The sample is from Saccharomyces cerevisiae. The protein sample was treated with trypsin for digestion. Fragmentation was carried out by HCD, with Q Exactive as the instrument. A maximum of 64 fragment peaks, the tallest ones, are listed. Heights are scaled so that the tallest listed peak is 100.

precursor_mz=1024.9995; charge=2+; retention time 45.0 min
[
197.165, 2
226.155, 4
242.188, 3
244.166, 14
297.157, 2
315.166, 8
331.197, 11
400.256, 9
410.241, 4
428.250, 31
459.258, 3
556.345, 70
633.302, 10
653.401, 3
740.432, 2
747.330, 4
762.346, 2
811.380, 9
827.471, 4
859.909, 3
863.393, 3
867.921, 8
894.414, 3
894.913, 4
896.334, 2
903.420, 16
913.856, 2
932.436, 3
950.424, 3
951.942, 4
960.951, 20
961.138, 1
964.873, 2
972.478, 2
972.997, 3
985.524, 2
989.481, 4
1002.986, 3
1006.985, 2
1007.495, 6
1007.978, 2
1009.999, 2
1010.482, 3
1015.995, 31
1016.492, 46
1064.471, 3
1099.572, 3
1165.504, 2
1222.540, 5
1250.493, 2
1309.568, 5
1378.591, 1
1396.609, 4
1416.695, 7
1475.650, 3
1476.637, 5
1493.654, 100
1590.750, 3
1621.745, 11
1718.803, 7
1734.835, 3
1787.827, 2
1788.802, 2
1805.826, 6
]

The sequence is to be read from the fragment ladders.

The uncharged mass of the precursor at m/z 1024.9995 (2+) is 2047.984 Da.

y series read C-terminus first; origin at water plus a proton (19.018):
y2 244.166: +225.148 = maybe K + P; order not shown
y3 331.197: +87.031 = S
y4 459.258: +128.061 = Q
y? 633.302: +174.044 = a gap (residues unknown)
y? 762.346: +129.044 = E
y? 863.393: +101.047 = T
y? 950.424: +87.031 = S
y? 1064.471: +114.047 = N
y? 1165.504: +101.033 = T
y? 1222.540: +57.036 = G
y? 1309.568: +87.028 = S
y? 1396.609: +87.041 = S
y? 1493.654: +97.045 = P
y? 1621.745: +128.091 = K
y? 1734.835: +113.090 = L/I
From the last y ion to the whole peptide (MH+): 314.16 = maybe K + W, or Q + W; order not shown

b series, read from the N-terminus, starting from a proton (1.007):
b? 315.166: +314.159 = maybe K + W; order not shown
b? 428.250: +113.084 = L/I
b? 556.345: +128.095 = K
b? 653.401: +97.056 = P
b? 740.432: +87.031 = S
b? 827.471: +87.039 = S
b? 985.524: +158.053 = maybe A + S, or G + T; order not shown
b? 1099.572: +114.048 = N
b? 1416.695: +317.123 = maybe M + W; order not shown
b? 1590.750: +174.055 = tentatively S + S
b? 1718.803: +128.053 = Q
b? 1805.826: +87.023 = S
The gap from the last b ion to the whole peptide (MH+, less water) is 225.16, which corresponds to maybe K + P; order not shown

Putting the steps together: [314.159 Da]LKPSSGTNSTE[174.055 Da]QS[225.148 Da]. This is not a full sequence. I and L are not distinguished.

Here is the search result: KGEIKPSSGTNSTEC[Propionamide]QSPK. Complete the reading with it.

314.159: KGE, 314.159 by calculation
174.055: C[Propionamide], 174.046 by calculation
225.148: PK, 225.148 by calculation
The peptide's calculated mass is 2047.984 Da.

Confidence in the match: 0.90
Assignments: 1493.654: y14; 556.345: b5; 1016.492: precursor-NH3++; 1015.995: precursor-H2O++; 428.250: b4; 960.951: y18++; 903.420: b17++; 244.166: y2; 1621.745: y15; 331.197: y3; 633.302: y5; 400.256: a4; 811.380: y15++; 315.166: b3; 867.921: y16++; 1718.803: b16; 1416.695: b14; 1805.826: b17; 1309.568: y12; 1476.637: y14-NH3; 1222.540: y11; 894.913: b17-NH3++; 1396.609: y13; 747.330: y14++; 827.471: b8; 951.942: b18++; 410.241: b4-H2O; 226.155: y2-H2O; 894.414: b17-H2O++; 1475.650: y14-H2O; 859.909: b16++; 932.436: y17++; 1590.750: b15; 242.188: internal IK; 1734.835: y16; 950.424: y8; 459.258: y4; 653.401: b6; 1064.471: y9; 1099.572: b11; 863.393: y7; 762.346: y6; 1787.827: b17-H2O; 740.432: b7; 297.157: b3-H2O; 985.524: b10; 1788.802: b17-NH3; 1165.504: y10; 1378.591: y13-H2O